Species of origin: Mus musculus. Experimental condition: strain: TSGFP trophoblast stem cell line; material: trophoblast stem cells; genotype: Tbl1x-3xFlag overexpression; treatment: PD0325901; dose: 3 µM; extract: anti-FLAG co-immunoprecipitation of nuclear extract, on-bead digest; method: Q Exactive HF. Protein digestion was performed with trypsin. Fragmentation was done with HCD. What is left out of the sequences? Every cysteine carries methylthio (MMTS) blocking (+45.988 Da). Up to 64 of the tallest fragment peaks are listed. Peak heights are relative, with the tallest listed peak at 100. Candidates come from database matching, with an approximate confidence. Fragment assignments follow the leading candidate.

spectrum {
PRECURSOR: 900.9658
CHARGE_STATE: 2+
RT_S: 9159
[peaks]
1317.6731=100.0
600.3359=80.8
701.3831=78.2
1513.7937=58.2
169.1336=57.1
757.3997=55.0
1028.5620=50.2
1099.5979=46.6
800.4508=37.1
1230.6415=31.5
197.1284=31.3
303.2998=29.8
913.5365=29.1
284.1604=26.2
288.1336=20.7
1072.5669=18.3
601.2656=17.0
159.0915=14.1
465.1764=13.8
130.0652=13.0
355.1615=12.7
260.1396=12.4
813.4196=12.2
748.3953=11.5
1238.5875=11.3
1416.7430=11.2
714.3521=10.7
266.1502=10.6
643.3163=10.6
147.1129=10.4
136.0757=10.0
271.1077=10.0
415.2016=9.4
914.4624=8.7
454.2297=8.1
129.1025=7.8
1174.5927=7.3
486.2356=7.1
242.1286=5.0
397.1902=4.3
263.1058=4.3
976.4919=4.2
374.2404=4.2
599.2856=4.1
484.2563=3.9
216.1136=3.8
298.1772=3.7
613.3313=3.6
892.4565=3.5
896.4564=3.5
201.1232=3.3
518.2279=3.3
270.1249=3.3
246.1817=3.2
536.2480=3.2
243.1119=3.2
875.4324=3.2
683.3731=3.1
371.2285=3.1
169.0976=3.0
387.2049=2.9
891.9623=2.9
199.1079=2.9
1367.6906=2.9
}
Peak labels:
147.11 → y1 +K
246.18 → y2 +V
374.24 → y3 +Q
600.34 → y5 +PE
701.38 → y6 +T
800.45 → y7 +V
913.54 → y8 +L
1028.56 → y9 +D
1099.60 → y10 +A
1230.64 → y11 +M
1317.67 → y12 +S
1416.74 → y13 +V
1513.79 → y14 +P
757.40 → y14++
288.13 → b2 +WT
484.26 → b4 +PV
129.10 → y1-H2O
683.37 → y6-H2O
748.40 → y14-H2O++
270.12 → b2-H2O
260.14 → a2
891.96 → precursor-H2O++
892.46 → precursor-NH3++
169.13 → PV-CO internal
197.13 → PV internal
199.11 → TP internal
201.12 → VT internal
266.15 → PVS-H2O internal
284.16 → PVS internal
298.18 → TPV internal
355.16 → PEQ internal
415.20 → PVSM internal
454.23 → PEQV internal
486.24 → PVSMA internal
601.27 → PVSMAD internal
159.09 → imm W
Suggested sequence: WTPVSMADLVTPEQVK [high, 99%]
Modified residues: none
Formula: C81H129N19O25S
Precursor error: +2.4 ppm
Matched intensity: 80%
Backbone bonds with an ion: 13 of 15
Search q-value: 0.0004
Protein's organism: Mus musculus
Residues the ladder does not order: W1-T2, P12-E13